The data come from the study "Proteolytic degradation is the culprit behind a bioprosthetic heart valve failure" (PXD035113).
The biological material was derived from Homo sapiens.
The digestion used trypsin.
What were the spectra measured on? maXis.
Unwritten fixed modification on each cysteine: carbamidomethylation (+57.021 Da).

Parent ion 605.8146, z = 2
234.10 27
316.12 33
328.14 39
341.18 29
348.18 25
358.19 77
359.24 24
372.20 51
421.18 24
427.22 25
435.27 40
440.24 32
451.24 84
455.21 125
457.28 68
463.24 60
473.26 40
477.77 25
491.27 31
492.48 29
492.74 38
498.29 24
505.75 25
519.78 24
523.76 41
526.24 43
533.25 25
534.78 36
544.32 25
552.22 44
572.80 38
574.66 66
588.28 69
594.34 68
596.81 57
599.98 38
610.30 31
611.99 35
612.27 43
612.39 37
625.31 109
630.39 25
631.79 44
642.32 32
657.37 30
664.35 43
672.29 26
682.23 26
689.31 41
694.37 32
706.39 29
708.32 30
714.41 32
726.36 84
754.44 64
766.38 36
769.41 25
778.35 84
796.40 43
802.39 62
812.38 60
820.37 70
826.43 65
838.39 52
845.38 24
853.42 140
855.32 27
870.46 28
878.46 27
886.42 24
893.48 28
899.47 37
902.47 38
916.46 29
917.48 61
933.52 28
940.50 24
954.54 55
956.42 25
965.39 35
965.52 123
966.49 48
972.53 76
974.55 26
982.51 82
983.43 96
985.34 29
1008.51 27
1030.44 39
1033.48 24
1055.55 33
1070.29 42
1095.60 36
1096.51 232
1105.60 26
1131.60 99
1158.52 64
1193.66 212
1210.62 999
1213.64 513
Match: DLGIW[+31.9898]HVPNK
Chance of being right: 40%
Fragment annotation: 1210.62: prec | 853.42: b7 | 982.51: y8 | 457.28: y4 | 594.34: y5 | 596.81: prec-H2O 2+ | 523.76: b9-H2O 2+ | 1095.60: y9 | 341.18: y3-NH3 | 427.22: b7 2+